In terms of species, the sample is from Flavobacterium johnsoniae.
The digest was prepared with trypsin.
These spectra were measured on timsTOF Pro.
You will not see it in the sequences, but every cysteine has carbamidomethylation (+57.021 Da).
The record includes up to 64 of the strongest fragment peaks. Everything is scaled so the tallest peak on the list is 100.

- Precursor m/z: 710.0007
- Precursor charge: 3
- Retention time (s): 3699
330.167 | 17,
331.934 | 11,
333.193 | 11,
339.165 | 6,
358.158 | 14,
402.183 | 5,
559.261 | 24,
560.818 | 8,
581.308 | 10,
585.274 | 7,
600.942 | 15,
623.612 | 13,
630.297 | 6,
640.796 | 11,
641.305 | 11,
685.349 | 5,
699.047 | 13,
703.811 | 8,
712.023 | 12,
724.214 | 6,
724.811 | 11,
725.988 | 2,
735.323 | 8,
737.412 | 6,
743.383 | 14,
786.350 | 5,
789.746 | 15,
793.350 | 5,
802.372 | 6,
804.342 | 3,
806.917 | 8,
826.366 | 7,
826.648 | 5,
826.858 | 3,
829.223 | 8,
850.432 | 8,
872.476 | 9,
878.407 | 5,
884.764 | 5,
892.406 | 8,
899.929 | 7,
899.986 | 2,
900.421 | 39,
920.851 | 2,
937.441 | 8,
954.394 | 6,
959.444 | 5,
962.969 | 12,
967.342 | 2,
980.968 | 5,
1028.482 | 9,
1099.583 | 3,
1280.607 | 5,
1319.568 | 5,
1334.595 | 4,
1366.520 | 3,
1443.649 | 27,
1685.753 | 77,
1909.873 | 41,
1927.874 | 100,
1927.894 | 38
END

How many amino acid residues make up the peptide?
It contains 17 residues.

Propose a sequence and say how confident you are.
SLELNQYYGHSQNNFWK
Probability: 99%

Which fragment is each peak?
330.167 b3; 333.193 y2; 559.261 y9++; 640.796 y10++; 685.349 b6; 786.350 y12++; 899.929 y14++; 1443.649 y11; 1685.753 y13; 1909.873 y15-H2O; 1927.874 y15

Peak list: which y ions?
y2, y9, y10, y11, y12, y13, y14 and y15.

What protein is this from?
DNA-deoxyinosine glycosylase (BKM63_21150, A0A1J7CEC3), residues 27 to 43 (shared; other genes: 1).